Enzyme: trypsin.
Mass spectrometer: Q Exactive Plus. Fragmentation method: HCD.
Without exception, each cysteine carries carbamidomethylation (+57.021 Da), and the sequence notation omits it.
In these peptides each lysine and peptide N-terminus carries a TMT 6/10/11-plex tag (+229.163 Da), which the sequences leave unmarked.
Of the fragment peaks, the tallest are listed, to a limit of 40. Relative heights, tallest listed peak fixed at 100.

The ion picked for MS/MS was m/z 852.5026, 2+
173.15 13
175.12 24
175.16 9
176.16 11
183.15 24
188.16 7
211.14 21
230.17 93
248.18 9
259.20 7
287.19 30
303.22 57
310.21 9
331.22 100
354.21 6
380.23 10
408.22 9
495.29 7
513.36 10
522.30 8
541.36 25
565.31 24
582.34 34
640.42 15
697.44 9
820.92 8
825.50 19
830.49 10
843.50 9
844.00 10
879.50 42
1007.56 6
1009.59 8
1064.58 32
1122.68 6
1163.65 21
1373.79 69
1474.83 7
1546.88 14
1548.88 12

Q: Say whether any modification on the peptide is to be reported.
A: No.

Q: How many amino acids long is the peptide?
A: The peptide has 15 residues.

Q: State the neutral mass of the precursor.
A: 1702.991 Da, i.e. (m/z − 1.00728) × 2.

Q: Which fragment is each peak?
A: 175.12 (y(1)+), 582.34 (y(6)+), 879.50 (y(9)+), 1007.56 (y(10)+), 1064.58 (y(11)+), 1163.65 (y(12)+), 1373.79 (y(14)+), 331.22 (b(1)+), 541.36 (b(3)+), 640.42 (b(4)+), 697.44 (b(5)+), 825.50 (b(6)+), 1009.59 (b(8)+), 1122.68 (b(9)+), 354.21 (y(3)-NH3+), 565.31 (y(6)-NH3+), 303.22 (a(1)+), 513.36 (a(3)+), 843.50 (precursor-H2O++), 183.15 (int. PI-CO), 211.14 (int. PI), 310.21 (int. PIV), 408.22 (int. PGGPV), 495.29 (int. PIVGQ), 230.17 (whole tag), 844.00 (precursor-H2O++ M+1)

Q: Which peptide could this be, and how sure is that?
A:
  TPIVGQPSIPGGPVR 99%